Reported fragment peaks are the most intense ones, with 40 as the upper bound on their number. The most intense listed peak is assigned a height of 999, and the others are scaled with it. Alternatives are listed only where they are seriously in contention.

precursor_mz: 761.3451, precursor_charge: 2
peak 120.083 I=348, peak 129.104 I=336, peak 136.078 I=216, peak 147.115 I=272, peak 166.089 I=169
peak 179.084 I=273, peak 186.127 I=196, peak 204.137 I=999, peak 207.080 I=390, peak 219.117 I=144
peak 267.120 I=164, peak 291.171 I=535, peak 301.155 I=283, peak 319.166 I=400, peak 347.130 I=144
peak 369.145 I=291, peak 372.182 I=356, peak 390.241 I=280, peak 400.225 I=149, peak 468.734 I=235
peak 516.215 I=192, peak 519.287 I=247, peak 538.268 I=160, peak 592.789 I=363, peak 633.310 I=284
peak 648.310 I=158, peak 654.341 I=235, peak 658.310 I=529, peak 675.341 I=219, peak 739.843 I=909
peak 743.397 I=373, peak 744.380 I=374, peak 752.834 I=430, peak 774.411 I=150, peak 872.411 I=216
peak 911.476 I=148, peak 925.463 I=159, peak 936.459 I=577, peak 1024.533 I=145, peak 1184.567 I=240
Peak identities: 147.115 (y_1), 204.137 (y_2), 319.166 (y_3), 675.341 (y_6), 774.411 (y_7), 911.476 (y_8), 1184.567 (y_11), 592.789 (y_11^2), 658.310 (y_12^2), 207.080 (b_1), 129.104 (y_1-18), 186.127 (y_2-18), 301.155 (y_3-18), 179.084 (a_1), 752.834 (p-17^2), 136.078 (imm. Y)
Best match: (carb)-YMGTDHVENIDGK
Certainty: probable
PTMs: carbamylation on the N-terminus; Formula: C63H96N18O24S; Monoisotopic mass: 1520.6566 Da; Matched intensity: 44%; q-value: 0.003; From protein: Chaperone protein DnaK (dnaK, A0A1D2KP24); Residues: 70-82; Protein's organism: Brochothrix thermosphacta; Neutral mass: 1520.676 Da

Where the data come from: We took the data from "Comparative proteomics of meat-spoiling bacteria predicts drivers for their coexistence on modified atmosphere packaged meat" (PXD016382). Conditions of this sample: material: bacterial cells; medium: meat simulation medium; time: exponential growth phase. Digestion of the proteins employed trypsin. Precursors were fragmented using HCD; instrument: Q Exactive HF-X.